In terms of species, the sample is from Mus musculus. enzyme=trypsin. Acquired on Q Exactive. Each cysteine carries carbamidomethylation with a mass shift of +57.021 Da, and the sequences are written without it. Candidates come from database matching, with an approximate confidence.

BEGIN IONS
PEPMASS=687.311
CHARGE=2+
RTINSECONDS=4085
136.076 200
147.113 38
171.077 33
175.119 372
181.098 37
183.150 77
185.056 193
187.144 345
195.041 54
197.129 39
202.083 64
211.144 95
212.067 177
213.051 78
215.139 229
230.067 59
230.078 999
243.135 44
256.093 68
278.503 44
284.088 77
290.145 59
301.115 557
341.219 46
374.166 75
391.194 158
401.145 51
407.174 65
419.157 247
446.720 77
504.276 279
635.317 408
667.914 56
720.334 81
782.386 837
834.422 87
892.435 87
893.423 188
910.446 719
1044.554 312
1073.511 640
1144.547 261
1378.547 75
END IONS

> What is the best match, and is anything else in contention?
DNAYQFMLTDR (0.99)

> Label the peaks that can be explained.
[(230.078, "b2"), (782.386, "y6"), (910.446, "y7"), (1073.511, "y8"), (301.115, "b3"), (635.317, "y5"), (175.119, "y1"), (187.144, "internal-LT-CO"), (504.276, "y4"), (1144.547, "y9"), (215.139, "internal-LT"), (136.076, "immonium Y"), (893.423, "y7-NH3"), (212.067, "b2-H2O"), (391.194, "y3"), (892.435, "y7-H2O"), (213.051, "b2-NH3"), (284.088, "b3-NH3"), (446.720, "y7-H2O(2+)"), (374.166, "y3-NH3"), (407.174, "internal-QFM"), (202.083, "a2"), (290.145, "y2"), (197.129, "internal-LT-H2O")]

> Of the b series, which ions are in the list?
b2 and b3.

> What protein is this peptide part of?
Myosin-2 (Myh2, G3UW82), residues 160 to 170 (shared; other genes: 5).